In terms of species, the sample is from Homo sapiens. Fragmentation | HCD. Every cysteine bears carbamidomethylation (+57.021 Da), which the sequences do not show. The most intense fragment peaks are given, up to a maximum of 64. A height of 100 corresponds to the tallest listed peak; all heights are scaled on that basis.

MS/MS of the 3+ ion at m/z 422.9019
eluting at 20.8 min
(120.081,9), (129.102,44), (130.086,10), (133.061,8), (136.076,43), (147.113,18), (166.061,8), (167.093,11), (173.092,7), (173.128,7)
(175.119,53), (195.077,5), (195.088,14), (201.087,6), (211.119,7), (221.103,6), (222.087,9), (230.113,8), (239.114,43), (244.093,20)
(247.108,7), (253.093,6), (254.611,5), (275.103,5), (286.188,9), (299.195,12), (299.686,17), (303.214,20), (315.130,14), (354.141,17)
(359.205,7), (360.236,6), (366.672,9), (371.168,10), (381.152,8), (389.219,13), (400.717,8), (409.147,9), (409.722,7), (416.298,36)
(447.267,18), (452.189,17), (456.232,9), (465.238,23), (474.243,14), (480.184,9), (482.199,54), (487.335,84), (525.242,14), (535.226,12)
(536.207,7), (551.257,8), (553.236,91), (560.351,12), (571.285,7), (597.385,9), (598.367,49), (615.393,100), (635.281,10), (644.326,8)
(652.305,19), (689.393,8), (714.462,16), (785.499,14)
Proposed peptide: THDQAVQALKR - firm
Modified residues: none
Monoisotopic mass: 1265.6840 Da
Intensity explained: 65%
Bond coverage: 10 of 10
From protein: Beta-2-syntrophin (SNTB2, Q13425)
Protein positions: 175-185
Protein's organism: Homo sapiens
Order taken from the database: none
Peak annotations:
ion	m/z
y1+	175.119
y2+	303.214
y3+	416.298
y4+	487.335
y5+	615.393
y6+	714.462
y7+	785.499
y10+++	389.219
b2+	239.114
b3+	354.141
b4+	482.199
b5+	553.236
b6+	652.305
y2-NH3+	286.188
y5-NH3+	598.367
y5-NH3++	299.686
b2-H2O+	221.103
b5-H2O+	535.226
b5-NH3+	536.207
b6-NH3+	635.281
a2+	211.119
a5+	525.242
internal DQ	244.093
internal HD	253.093
internal DQA	315.130
internal HDQ	381.152
internal HDQA	452.189